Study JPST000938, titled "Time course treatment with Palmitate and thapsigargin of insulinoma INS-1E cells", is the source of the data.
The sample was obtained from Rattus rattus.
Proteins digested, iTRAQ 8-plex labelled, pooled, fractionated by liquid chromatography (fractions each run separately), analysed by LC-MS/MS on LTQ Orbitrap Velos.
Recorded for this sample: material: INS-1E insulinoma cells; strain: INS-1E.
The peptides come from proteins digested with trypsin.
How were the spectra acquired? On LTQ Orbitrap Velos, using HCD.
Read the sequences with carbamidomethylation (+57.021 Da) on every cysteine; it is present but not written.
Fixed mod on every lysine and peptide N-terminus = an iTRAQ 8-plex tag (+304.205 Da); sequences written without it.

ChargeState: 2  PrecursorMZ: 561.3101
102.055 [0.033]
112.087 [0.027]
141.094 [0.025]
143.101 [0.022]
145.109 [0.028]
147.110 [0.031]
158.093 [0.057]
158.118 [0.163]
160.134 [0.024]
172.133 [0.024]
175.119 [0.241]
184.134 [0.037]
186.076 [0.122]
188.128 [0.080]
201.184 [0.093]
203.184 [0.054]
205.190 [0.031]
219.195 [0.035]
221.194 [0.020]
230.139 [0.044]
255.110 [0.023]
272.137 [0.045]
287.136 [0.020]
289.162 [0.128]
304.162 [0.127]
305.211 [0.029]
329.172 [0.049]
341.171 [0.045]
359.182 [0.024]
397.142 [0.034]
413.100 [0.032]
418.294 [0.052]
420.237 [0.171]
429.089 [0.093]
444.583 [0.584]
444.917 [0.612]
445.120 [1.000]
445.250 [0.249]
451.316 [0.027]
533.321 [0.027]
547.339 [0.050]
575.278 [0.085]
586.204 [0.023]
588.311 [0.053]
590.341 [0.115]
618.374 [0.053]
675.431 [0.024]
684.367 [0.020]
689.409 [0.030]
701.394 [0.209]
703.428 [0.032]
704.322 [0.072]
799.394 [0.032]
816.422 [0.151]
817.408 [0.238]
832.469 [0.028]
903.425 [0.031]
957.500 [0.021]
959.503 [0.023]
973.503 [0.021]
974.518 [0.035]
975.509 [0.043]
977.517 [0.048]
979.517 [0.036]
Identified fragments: y1 at 175.12 | y2 at 304.16 | y5 at 575.28 | y6 at 704.32 | b1 at 418.29 | b2 at 547.34 | b3 at 618.37 | b4 at 689.41 | y1-NH3 at 158.09 | y2-NH3 at 287.14 | imm(E) at 102.06 | imm(R-NH3) at 112.09 | cleaved tag at 305.21
Shortlist: {"LEAAEER": 0.90}
Calculated monoisotopic mass: 1120.6031 Da; Error: +2.3 ppm; Matched intensity: 15%; Bonds covered: 6 of 6; Observed mass: 1120.606 Da; Order not shown by the fragments: none